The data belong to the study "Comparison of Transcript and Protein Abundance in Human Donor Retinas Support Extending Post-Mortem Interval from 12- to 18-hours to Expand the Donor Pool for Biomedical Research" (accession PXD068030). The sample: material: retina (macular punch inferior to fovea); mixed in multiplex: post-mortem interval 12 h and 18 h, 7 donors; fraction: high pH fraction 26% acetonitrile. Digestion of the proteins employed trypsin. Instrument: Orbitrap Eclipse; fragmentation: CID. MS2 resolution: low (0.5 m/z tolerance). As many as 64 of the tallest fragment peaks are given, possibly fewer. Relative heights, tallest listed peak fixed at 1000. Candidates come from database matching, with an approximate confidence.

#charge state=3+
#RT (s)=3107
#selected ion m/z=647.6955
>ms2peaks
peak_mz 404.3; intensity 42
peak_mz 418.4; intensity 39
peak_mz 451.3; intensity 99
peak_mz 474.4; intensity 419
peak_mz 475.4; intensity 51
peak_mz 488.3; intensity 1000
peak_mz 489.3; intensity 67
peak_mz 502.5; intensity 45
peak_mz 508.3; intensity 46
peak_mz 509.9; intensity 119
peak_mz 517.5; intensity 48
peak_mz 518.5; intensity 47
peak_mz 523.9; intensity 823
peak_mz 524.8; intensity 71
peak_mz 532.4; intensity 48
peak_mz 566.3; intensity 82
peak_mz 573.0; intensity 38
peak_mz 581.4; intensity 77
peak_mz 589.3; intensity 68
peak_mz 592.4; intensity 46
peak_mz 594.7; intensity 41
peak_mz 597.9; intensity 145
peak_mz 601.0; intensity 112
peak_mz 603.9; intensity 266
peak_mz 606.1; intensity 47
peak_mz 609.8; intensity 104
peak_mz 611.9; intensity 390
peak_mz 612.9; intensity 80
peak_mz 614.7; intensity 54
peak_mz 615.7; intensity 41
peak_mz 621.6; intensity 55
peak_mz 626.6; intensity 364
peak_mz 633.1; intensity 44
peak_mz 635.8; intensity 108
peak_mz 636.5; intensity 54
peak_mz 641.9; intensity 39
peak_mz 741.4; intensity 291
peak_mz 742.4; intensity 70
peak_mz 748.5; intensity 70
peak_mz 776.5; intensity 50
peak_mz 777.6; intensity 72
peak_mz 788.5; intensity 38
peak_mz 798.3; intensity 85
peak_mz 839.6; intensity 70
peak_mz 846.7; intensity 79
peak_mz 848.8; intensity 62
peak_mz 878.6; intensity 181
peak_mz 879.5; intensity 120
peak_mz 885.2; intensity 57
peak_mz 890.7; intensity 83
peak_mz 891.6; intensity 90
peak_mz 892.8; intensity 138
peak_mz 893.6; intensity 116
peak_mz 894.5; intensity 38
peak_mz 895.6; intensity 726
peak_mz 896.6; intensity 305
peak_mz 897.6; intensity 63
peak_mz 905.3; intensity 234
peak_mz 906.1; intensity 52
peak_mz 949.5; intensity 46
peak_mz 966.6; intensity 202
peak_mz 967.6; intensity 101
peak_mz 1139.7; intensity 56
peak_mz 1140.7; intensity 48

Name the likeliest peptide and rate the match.
[TMTpro]-YIC[Carbamidomethyl]PHAPVRPVTLN
Confidence: 99%

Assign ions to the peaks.
mz,ion
895.6,y8
966.6,y9 +A
601.0,y11^2 +PH
581.4,b2 +[TMTpro]-YI
741.4,b3 +C[Carbamidomethyl]
488.3,b5^2 +PH
523.9,b6^2 +A
748.5,b10^2
566.3,b12^3 +VT
905.3,b13^2 +L
603.9,b13^3
878.6,y8-NH3
798.3,b11^2 or y7
742.4,b3 M+1
879.5,y8-NH3 M+1
896.6,y8 M+1
967.6,y9 M+1